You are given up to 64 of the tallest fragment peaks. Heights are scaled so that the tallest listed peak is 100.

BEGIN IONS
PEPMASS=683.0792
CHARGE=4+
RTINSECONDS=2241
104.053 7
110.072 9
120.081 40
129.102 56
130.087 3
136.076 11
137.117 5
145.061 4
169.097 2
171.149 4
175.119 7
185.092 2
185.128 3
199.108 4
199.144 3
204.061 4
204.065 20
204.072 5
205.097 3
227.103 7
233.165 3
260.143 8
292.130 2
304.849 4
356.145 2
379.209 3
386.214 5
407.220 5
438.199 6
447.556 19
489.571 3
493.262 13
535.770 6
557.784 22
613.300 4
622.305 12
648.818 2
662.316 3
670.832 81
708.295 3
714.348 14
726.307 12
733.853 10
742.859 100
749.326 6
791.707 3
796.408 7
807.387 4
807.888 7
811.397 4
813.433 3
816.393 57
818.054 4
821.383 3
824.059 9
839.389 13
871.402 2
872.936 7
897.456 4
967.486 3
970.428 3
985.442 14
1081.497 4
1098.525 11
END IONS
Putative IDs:
* MKPPGGESSNLFGSPEEATPSSRPNR (prob. 0.99)
Precursor mass error: +0.1 ppm; Cleavages seen: 14 of 25; Source protein: Jupiter microtubule associated homolog 2 (JPT2, Q9H910); Residues: 17-42; Precursor neutral mass: 2728.288 Da; Order not shown by the fragments: M1-K2, P4-S9, A18-T19, P20-R23, P24-N25
Fragment annotation: 175.119 (y1); 386.214 (y3); 813.433 (y7); 407.220 (y7^2+); 493.262 (y9^2+); 557.784 (y10^2+); 622.305 (y11^2+); 670.832 (y12^2+); 447.556 (y12^3+); 714.348 (y13^2+); 742.859 (y14^2+); 816.393 (y15^2+); 872.936 (y16^2+); 791.707 (y23^3+); 824.059 (y24^3+); 260.143 (b2); 871.402 (b9); 985.442 (b10); 1098.525 (b11); 796.408 (y7-17); 897.456 (y8-17); 613.300 (y11-18^2+); 662.316 (y12-17^2+); 733.853 (y14-18^2+); 807.387 (y15-18^2+); 145.061 (internal GS); 185.092 (internal SP); 199.108 (internal TP); 205.097 (internal FG); 227.103 (internal PE); 292.130 (internal FGS); 356.145 (internal PEE); 438.199 (internal PPGGE); 104.053 (M immonium); 120.081 (F immonium); 807.888 (y15-18^2+ iso1)

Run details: Sample source (organism): Homo sapiens. Conditions of this sample: strain: HEK293; material: cells; method: SILAC labelling; fraction: 03. The spectra were recorded with HCD fragmentation.